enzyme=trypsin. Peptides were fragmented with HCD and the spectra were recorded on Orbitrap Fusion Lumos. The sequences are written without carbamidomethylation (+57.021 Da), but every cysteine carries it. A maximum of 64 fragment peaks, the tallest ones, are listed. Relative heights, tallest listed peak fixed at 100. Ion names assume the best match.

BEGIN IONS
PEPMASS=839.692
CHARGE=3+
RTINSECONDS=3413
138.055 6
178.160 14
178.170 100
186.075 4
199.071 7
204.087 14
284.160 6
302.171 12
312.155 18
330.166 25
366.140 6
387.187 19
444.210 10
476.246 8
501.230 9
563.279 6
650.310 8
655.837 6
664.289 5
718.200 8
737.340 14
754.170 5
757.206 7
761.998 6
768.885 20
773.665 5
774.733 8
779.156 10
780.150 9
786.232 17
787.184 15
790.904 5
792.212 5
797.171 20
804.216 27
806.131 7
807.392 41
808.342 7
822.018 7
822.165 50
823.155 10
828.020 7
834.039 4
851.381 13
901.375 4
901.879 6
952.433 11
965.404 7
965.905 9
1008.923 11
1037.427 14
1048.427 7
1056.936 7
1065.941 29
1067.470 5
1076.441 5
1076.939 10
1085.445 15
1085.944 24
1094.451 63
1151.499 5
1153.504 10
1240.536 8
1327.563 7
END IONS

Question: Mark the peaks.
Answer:
476.246: y5
563.279: y6
650.310: y7
737.340: y8
851.381: y9
952.433: y10
1153.504: y12
1240.536: y13
1327.563: y14
664.289: y14²⁺
808.342: y18²⁺
901.375: y20²⁺
965.404: y21²⁺
1008.923: y22²⁺
1037.427: y23²⁺
1065.941: y24²⁺
1094.451: y25²⁺
330.166: b3
387.187: b4
444.210: b5
501.230: b6
1056.936: y24-H2O²⁺
1085.944: y25-NH3²⁺
199.071: b2-H2O
312.155: b3-H2O
1085.445: b13-H2O
302.171: a3
901.879: y20²⁺ M+1
965.905: y21²⁺ M+1

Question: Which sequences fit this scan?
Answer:
- [+42.0106]-SSLGGGSQDAGGSSSSSNTNSSSGSGQK, 0.99